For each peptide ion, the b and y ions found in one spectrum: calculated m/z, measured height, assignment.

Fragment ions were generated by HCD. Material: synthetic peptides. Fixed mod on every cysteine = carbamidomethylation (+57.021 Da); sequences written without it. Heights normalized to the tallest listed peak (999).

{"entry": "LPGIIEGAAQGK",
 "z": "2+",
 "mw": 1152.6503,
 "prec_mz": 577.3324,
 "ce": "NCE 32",
 "data": [[147.113, 188, "y1"], [204.134, 133, "y2"], [211.144, 203, "b2"], [268.166, 517, "b3"], [332.193, 65, "y3"], [381.250, 204, "b4"], [403.230, 98, "y4"], [520.790, 999, "y11(2+)"], [531.289, 296, "y6"], [660.331, 404, "y7"], [751.435, 42, "b8"], [773.415, 550, "y8"], [822.472, 66, "b9"], [886.499, 77, "y9"], [943.521, 359, "y10"], [950.531, 44, "b10"], [1040.573, 98, "y11"]]}

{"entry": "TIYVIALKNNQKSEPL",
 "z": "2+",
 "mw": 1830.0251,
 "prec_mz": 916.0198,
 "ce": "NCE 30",
 "data": [[132.102, 52, "y1"], [215.139, 466, "b2"], [229.155, 999, "y2"], [358.197, 36, "y3"], [378.202, 779, "b3"], [477.271, 465, "b4"], [529.285, 10, "y9(2+)"], [573.324, 95, "y5"], [585.828, 16, "y10(2+)"], [590.355, 120, "b5"], [621.346, 27, "y11(2+)"], [661.392, 170, "b6"], [677.888, 50, "y12(2+)"], [727.422, 66, "y13(2+)"], [737.425, 75, "b13(2+)"], [774.476, 49, "b7"], [801.946, 381, "b14(2+)"], [808.954, 123, "y14(2+)"], [815.426, 39, "y7"], [850.473, 33, "b15(2+)"], [865.496, 12, "y15(2+)"], [929.469, 104, "y8"], [1016.614, 36, "b9"], [1057.564, 186, "y9"], [1130.657, 26, "b10"], [1170.648, 134, "y10"], [1241.685, 249, "y11"], [1258.715, 75, "b11"], [1354.769, 151, "y12"], [1386.810, 50, "b12"], [1453.837, 47, "y13"], [1473.842, 26, "b13"], [1602.885, 190, "b14"], [1616.901, 32, "y14"]]}

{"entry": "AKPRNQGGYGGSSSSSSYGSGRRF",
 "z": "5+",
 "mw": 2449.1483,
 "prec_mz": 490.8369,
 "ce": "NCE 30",
 "data": [[166.086, 146, "y1"], [200.139, 151, "b2"], [340.185, 72, "y6(2+)"], [368.512, 26, "y10(3+)"], [405.222, 49, "b8(2+)"], [421.717, 142, "y7(2+)"], [465.233, 420, "y8(2+)"], [486.754, 102, "b9(2+)"], [508.749, 817, "y9(2+)"], [515.265, 152, "b10(2+)"], [543.776, 300, "b11(2+)"], [552.265, 999, "y10(2+)"], [587.292, 171, "b12(2+)"], [595.781, 786, "y11(2+)"], [630.808, 63, "b13(2+)"], [639.289, 224, "b20(3+)"], [639.297, 224, "y12(2+)"], [674.324, 44, "b14(2+)"], [682.813, 55, "y13(2+)"], [711.324, 47, "y14(2+)"]]}

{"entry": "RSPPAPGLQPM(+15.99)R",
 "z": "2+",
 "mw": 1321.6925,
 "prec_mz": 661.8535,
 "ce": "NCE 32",
 "data": [[175.119, 578, "y1"], [244.140, 999, "b2"], [419.207, 61, "y3"], [438.246, 34, "b4"], [509.283, 333, "b5"], [540.287, 289, "y10(2+)"], [606.336, 88, "b6"], [663.357, 98, "b7"], [776.441, 158, "b8"], [814.424, 123, "y7"], [904.500, 999, "b9"], [982.514, 35, "y9"], [1079.567, 367, "y10"], [1148.588, 103, "b11"], [1166.599, 224, "y11"]]}

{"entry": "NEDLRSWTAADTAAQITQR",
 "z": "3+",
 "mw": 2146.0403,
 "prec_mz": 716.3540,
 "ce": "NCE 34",
 "data": [[175.119, 177, "y1"], [244.093, 89, "b2"], [303.178, 60, "y2"], [323.188, 8, "y5(2+)"], [358.172, 8, "b6(2+)"], [358.706, 6, "y6(2+)"], [359.120, 20, "b3"], [404.225, 175, "y3"], [444.749, 7, "y8(2+)"], [501.736, 24, "b8(2+)"], [517.309, 188, "y4"], [537.254, 30, "b9(2+)"], [572.773, 15, "b10(2+)"], [630.286, 18, "b11(2+)"], [645.368, 236, "y5"], [680.810, 30, "b12(2+)"], [715.337, 28, "b6"], [716.405, 999, "y6"], [787.442, 173, "y7"], [888.490, 115, "y8"], [894.971, 16, "y16(2+)"], [901.416, 79, "b7"], [952.485, 33, "y17(2+)"], [1002.464, 53, "b8"], [1003.517, 120, "y9"], [1073.501, 82, "b9"], [1074.554, 74, "y10"], [1144.538, 44, "b10"], [1145.591, 40, "y11"], [1259.565, 57, "b11"], [1502.687, 10, "b14"]]}

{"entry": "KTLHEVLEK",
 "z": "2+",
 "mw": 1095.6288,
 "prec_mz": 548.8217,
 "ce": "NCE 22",
 "data": [[147.113, 374, "y1"], [230.150, 158, "b2"], [276.155, 201, "y2"], [343.234, 86, "b3"], [377.708, 61, "y6(2+)"], [389.239, 97, "y3"], [434.250, 111, "y7(2+)"], [475.769, 256, "b8(2+)"], [480.293, 119, "b4"], [484.774, 741, "y8(2+)"], [488.308, 139, "y4"], [609.336, 160, "b5"], [617.350, 138, "y5"], [708.404, 130, "b6"], [754.409, 287, "y6"], [867.493, 389, "y7"], [950.531, 578, "b8"], [968.541, 999, "y8"]]}

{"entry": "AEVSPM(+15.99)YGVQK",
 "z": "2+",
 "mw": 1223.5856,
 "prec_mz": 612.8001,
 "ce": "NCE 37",
 "data": [[147.113, 77, "y1"], [201.087, 999, "b2"], [275.171, 93, "y2"], [300.155, 112, "b3"], [371.184, 6, "y6(2+)"], [374.240, 50, "y3"], [387.187, 34, "b4"], [419.710, 336, "y7(2+)"], [431.261, 162, "y4"], [463.226, 30, "y8(2+)"], [484.240, 4, "b5"], [594.325, 249, "y5"], [741.360, 94, "y6"], [838.413, 273, "y7"], [925.445, 132, "y8"], [1024.513, 45, "y9"]]}

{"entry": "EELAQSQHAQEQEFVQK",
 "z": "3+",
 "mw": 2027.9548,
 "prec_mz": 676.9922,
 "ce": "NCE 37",
 "data": [[147.113, 356, "y1"], [259.092, 999, "b2"], [275.171, 519, "y2"], [372.177, 117, "b3"], [374.240, 347, "y3"], [443.214, 31, "b4"], [521.308, 286, "y4"], [622.307, 261, "y10(2+)"], [626.284, 39, "b11(2+)"], [650.351, 154, "y5"], [686.336, 37, "y11(2+)"], [729.852, 157, "y12(2+)"], [778.409, 108, "y6"], [786.363, 37, "b7"], [829.400, 148, "y14(2+)"], [885.942, 32, "y15(2+)"], [907.452, 169, "y7"], [994.459, 50, "b9"], [1035.510, 139, "y8"], [1106.548, 320, "y9"], [1243.607, 182, "y10"], [1251.560, 53, "b11"]]}

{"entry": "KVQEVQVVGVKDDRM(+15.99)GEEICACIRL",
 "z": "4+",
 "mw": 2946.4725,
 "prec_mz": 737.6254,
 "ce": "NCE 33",
 "data": [[132.102, 197, "y1"], [228.171, 337, "b2"], [288.203, 142, "y2"], [292.674, 85, "b5(2+)"], [356.229, 190, "b3"], [356.703, 442, "b6(2+)"], [401.287, 127, "y3"], [406.237, 99, "b7(2+)"], [485.272, 235, "b4"], [527.630, 46, "b14(3+)"], [561.318, 232, "y4"], [584.340, 627, "b5"], [627.959, 89, "y15(3+)"], [632.355, 416, "y5"], [660.982, 91, "y16(3+)"], [679.989, 84, "y17(3+)"], [681.677, 159, "b18(3+)"], [712.399, 999, "b6"], [713.011, 175, "y18(3+)"], [719.372, 78, "b19(3+)"], [762.360, 243, "y12(2+)"], [792.385, 798, "y6"], [811.467, 709, "b7"], [819.873, 435, "y13(2+)"], [864.757, 130, "y22(3+)"], [877.387, 308, "y14(2+)"], [905.470, 241, "y7"], [907.444, 276, "y23(3+)"], [940.466, 115, "y24(3+)"], [941.434, 519, "y15(2+)"], [967.557, 155, "b9"], [990.969, 190, "y16(2+)"], [1019.479, 936, "y17(2+)"], [1034.512, 164, "y8"], [1066.625, 81, "b10"], [1069.014, 362, "y18(2+)"], [1118.548, 183, "y19(2+)"], [1182.577, 97, "y20(2+)"], [1220.576, 95, "y10"]]}

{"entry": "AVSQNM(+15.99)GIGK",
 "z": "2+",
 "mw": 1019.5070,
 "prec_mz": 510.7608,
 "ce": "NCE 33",
 "data": [[147.113, 109, "y1"], [171.113, 510, "b2"], [204.134, 439, "y2"], [258.145, 65, "b3"], [317.218, 63, "y3"], [374.240, 198, "y4"], [382.192, 36, "y7(2+)"], [425.708, 147, "y8(2+)"], [475.242, 84, "y9(2+)"], [521.275, 119, "y5"], [635.318, 515, "y6"], [647.282, 61, "b6"], [704.303, 15, "b7"], [763.377, 145, "y7"], [850.409, 999, "y8"], [949.477, 16, "y9"]]}

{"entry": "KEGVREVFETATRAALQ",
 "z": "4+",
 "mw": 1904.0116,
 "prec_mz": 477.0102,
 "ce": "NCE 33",
 "data": [[147.076, 999, "y1"], [258.145, 30, "b2"], [260.160, 103, "y2"], [350.193, 18, "b6(2+)"], [399.727, 94, "b7(2+)"], [473.261, 210, "b8(2+)"], [501.935, 77, "b13(3+)"], [525.614, 284, "b14(3+)"], [537.783, 169, "b9(2+)"], [549.293, 890, "b15(3+)"], [549.965, 345, "y15(3+)"], [586.988, 228, "b16(3+)"], [588.306, 92, "b10(2+)"], [592.979, 153, "y16(3+)"], [623.825, 42, "b11(2+)"], [659.383, 94, "y6"], [730.421, 28, "y7"], [746.399, 25, "y13(2+)"], [787.918, 62, "b14(2+)"], [823.436, 380, "b15(2+)"], [824.444, 161, "y15(2+)"], [831.468, 25, "y8"]]}

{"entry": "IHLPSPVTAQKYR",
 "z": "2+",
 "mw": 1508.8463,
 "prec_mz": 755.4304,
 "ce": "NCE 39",
 "data": [[175.119, 281, "y1"], [251.150, 999, "b2"], [364.234, 398, "b3"], [481.775, 41, "y8(2+)"], [766.421, 52, "y6"], [962.542, 91, "y8"], [1049.574, 39, "y9"], [1146.627, 605, "y10"], [1259.711, 96, "y11"]]}

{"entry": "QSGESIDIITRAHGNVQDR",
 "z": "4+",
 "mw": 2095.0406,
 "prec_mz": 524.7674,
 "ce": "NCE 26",
 "data": [[175.119, 68, "y1"], [216.098, 41, "b2"], [290.146, 11, "y2"], [413.202, 10, "y7(2+)"], [418.204, 56, "y3"], [422.894, 101, "y11(3+)"], [448.720, 12, "y8(2+)"], [460.588, 330, "y12(3+)"], [489.194, 37, "b5"], [498.931, 494, "y13(3+)"], [517.273, 47, "y4"], [526.771, 56, "y9(2+)"], [527.266, 31, "b15(3+)"], [536.625, 387, "y14(3+)"], [560.288, 43, "b16(3+)"], [565.636, 999, "y15(3+)"], [577.295, 384, "y10(2+)"], [602.975, 152, "b17(3+)"], [608.650, 111, "y16(3+)"], [627.657, 406, "y17(3+)"], [631.316, 36, "y5"], [633.837, 616, "y11(2+)"], [656.668, 208, "y18(3+)"], [688.337, 136, "y6"], [690.379, 274, "y12(2+)"], [717.305, 60, "b7"], [747.892, 667, "y13(2+)"], [804.434, 56, "y14(2+)"], [847.950, 71, "y15(2+)"]]}

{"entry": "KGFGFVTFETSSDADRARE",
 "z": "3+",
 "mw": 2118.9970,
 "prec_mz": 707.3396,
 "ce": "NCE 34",
 "data": [[148.060, 195, "y1"], [186.124, 184, "b2"], [266.154, 176, "y4(2+)"], [304.162, 80, "y2"], [333.192, 105, "b3"], [359.186, 385, "y6(2+)"], [375.199, 95, "y3"], [390.214, 62, "b4"], [503.731, 50, "y9(2+)"], [531.300, 236, "y4"], [537.282, 112, "b5"], [554.255, 280, "y10(2+)"], [618.776, 83, "y11(2+)"], [636.350, 114, "b6"], [692.310, 211, "y12(2+)"], [717.364, 165, "y6"], [737.398, 88, "b7"], [742.834, 660, "y13(2+)"], [792.368, 507, "y14(2+)"], [865.903, 273, "y15(2+)"], [884.466, 42, "b8"], [894.413, 636, "y16(2+)"], [967.948, 387, "y17(2+)"], [996.458, 999, "y18(2+)"], [1013.509, 55, "b9"], [1107.503, 52, "y10"]]}